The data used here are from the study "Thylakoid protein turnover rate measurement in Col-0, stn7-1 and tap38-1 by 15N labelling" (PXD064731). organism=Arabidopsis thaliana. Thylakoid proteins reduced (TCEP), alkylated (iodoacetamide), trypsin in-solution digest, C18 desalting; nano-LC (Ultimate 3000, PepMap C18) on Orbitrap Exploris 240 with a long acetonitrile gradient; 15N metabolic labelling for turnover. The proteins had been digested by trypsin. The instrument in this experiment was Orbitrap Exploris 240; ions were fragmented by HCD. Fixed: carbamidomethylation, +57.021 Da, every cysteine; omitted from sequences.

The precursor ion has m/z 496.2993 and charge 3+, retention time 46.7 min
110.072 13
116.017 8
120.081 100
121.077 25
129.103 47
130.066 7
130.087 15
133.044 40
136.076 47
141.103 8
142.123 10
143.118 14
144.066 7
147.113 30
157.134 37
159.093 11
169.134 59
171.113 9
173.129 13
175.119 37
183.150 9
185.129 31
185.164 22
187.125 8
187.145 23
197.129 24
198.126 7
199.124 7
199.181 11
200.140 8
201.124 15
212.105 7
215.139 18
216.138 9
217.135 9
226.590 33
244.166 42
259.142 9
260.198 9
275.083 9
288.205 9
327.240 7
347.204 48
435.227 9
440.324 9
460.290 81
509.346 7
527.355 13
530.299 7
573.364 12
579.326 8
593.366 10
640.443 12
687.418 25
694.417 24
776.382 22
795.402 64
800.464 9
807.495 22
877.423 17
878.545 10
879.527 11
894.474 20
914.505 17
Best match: KVVISLCNIIATR
Certainty: 99%
Other candidates: none
Mods: only the fixed ones; Monoisotopic mass: 1485.8701 Da; Cleavages seen: 9 of 12; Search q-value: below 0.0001; Protein match: Hexokinase-1 (HXK1, Q42525); Location: 393-405; Taxon: Arabidopsis thaliana; Precursor neutral mass: 1485.876 Da; Stretches of unproven order: K1-V3, A11-T12
Fragment annotation: 175.119 -> y1+; 347.204 -> y3+; 460.290 -> y4+; 573.364 -> y5+; 687.418 -> y6+; 327.240 -> b3+; 440.324 -> b4+; 527.355 -> b5+; 640.443 -> b6+; 800.464 -> b7+; 914.505 -> b8+; 259.142 -> y2-NH3+; 509.346 -> b5-H2O+; 133.044 -> imm(C(cam))